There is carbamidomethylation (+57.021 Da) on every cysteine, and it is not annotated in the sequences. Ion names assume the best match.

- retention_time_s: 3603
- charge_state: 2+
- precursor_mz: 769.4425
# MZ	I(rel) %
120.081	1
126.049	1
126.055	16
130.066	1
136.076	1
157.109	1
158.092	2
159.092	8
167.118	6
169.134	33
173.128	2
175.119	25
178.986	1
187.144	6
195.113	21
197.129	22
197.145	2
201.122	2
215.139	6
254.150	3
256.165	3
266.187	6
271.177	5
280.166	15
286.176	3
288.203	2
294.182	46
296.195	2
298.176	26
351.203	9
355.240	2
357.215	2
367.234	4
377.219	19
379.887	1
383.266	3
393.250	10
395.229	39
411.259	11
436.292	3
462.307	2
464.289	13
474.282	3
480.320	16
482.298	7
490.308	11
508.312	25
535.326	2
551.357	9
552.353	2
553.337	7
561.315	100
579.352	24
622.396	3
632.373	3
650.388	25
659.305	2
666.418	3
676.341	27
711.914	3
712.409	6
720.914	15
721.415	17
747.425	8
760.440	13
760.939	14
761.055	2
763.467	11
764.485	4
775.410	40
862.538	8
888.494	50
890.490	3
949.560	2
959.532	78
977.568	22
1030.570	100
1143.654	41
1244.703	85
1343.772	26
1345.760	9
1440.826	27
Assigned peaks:
ion	m/z
y1-H2O	157.11
y1-NH3	158.09
imm W	159.09
a2	167.12
int(PV-CO)	169.13
int(VT-CO)	173.13
y1	175.12
int(TL-CO)	187.14
b2	195.11
int(PV)	197.13
int(VT)	201.12
int(TL)	215.14
int(LAA)	256.17
a3	266.19
y2-NH3	271.18
int(PVT-H2O)	280.17
int(TLA)	286.18
y2	288.20
b3	294.18
int(PVT)	298.18
int(TLAA)	357.22
a4	367.23
b4-H2O	377.22
b4	395.23
int(PVTL)	411.26
y3	474.28
a5	480.32
int(PVTLA)	482.30
b5-H2O	490.31
b5	508.31
a6	551.36
int(PVTLAA)	553.34
y4	561.32
b6	579.35
a7	622.40
b7-H2O	632.37
b7	650.39
y5	676.34
y13-H2O^2	711.91
y13^2	720.91
y13^2 13C	721.42
precursor-H2O^2	760.44
precursor-H2O^2 13C	760.94
b8	763.47
y6	775.41
b9	862.54
y7	888.49
y8	959.53
b10	977.57
y9	1030.57
y10	1143.65
y11	1244.70
y12	1343.77
b13-H2O	1345.76
y13	1440.83
Peptide call: PPVTLAALVDSWLR
Confidence: confident, 99%
Mods: none
Elemental formula: C72H116N18O19
Theoretical neutral mass: 1536.8664 Da
Explained intensity: 91%
Neutral mass: 1536.870 Da
Order not fixed by the main ion series: none

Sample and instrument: Species: Homo sapiens. Fragmentation method: HCD.